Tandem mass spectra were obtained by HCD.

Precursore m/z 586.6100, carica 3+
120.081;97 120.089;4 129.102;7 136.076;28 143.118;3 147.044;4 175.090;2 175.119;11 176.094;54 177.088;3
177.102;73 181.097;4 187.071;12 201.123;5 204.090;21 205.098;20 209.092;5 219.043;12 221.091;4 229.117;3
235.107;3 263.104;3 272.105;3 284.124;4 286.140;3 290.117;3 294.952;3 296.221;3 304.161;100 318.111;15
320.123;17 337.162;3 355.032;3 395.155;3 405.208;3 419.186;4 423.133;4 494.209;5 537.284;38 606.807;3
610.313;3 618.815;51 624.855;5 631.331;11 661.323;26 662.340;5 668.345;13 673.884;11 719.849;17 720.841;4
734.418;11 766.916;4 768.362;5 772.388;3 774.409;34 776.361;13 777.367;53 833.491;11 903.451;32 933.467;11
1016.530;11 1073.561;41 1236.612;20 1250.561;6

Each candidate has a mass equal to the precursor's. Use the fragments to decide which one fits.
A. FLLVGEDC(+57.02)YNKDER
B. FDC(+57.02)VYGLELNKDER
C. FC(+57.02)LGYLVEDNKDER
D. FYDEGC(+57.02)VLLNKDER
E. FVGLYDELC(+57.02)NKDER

B, namely FDC(+57.02)VYGLELNKDER.

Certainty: 99%
Peak labels: 175.119 [y1], 304.161 [y2], 419.186 [y3], 661.323 [y5], 774.409 [y6], 903.451 [y7], 1016.530 [y8], 1073.561 [y9], 537.284 [y9++], 1236.612 [y10], 618.815 [y10++], 668.345 [y11++], 263.104 [b2], 423.133 [b3], 235.107 [a2], 221.091 [int YG], 120.081 [immonium F], 136.076 [immonium Y]